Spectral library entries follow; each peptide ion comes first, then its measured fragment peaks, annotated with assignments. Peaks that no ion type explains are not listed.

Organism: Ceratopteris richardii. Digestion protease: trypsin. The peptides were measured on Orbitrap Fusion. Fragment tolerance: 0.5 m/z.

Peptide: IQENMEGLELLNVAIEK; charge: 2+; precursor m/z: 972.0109
786.27 61 y7
899.59 95 y8
963.28 50 prec-H2O++
1028.79 61 y9
1029.64 29 y9 isotope
1044.54 45 b9
1198.60 60 y11
1199.58 35 y11 isotope
1270.57 79 b11
1327.75 100 y12
1458.71 54 y13
1484.00 61 b13
1649.78 69 b15-H2O
1683.89 27 y15-H2O
1701.95 81 y15
1778.87 27 b16-H2O
Match confidence: high, 99%